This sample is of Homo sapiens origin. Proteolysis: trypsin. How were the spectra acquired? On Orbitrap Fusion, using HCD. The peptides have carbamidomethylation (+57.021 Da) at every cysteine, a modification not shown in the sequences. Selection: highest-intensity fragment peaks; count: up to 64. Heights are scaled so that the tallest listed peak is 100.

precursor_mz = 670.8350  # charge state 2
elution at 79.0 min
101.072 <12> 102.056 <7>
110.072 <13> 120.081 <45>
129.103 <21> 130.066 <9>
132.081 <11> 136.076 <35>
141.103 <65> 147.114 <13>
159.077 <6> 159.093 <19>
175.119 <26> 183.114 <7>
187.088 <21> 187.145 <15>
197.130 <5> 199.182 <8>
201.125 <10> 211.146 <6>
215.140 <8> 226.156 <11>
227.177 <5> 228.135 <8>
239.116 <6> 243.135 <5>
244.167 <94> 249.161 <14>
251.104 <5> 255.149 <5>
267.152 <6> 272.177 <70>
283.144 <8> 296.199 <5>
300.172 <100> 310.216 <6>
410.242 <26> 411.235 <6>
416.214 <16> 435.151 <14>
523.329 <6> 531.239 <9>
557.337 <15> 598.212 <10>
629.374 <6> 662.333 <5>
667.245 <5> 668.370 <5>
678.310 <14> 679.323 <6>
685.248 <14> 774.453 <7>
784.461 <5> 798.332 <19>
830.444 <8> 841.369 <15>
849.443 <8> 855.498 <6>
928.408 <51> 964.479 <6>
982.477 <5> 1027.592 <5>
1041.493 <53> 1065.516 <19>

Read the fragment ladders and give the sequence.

Neutral precursor mass: 1339.655 Da, from m/z 670.8350 at charge 2+.

For the y series, read from the C-terminus and start from water plus a proton (19.018):
y1 147.114: +128.096 = K
y2 244.167: +97.053 = P
y4 416.214: +172.047 = a mass that would fit D + G
y5 531.239: +115.025 = D
y6 678.310: +147.071 = F
y7 841.369: +163.059 = Y
y8 928.408: +87.039 = S
y9 1041.493: +113.085 = L/I
The gap from the last y ion to the whole peptide (MH+) is 299.17, which corresponds to a mass that would fit L/I + W

Beginning at a proton (1.007), read the b ions from the N-terminus:
b2 300.172: +299.165 = a mass that would fit L/I + W
b? 982.477: +682.305 = unidentified residues
Subtract the last b ion from the whole peptide (MH+, less water): 340.18 = unidentified residues

Joining the ladders at b 982.477 and y 416.214: 57.02 = G
Joining the ladders at b 982.477 and y 244.167: 115.03 = D

Partial sequence: [299.165]LSYFDGDPK. I and L are not distinguished.

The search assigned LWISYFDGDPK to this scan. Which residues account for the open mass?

Gap 299.165 -> LW (299.163)
Its calculated mass is 1339.645 Da, and the precursor gives 1339.655.

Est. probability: 99%
Ion assignments: 120.081 immonium F; 129.103 y1-H2O; 136.076 immonium Y; 147.114 y1; 159.093 immonium W; 183.114 int(IS-H2O); 201.125 int(IS); 226.156 y2-H2O; 244.167 y2; 251.104 int(SY); 272.177 a2; 300.172 b2; 416.214 y4; 435.151 int(FDGD); 531.239 y5; 678.310 y6; 841.369 y7; 928.408 y8; 982.477 b8; 1041.493 y9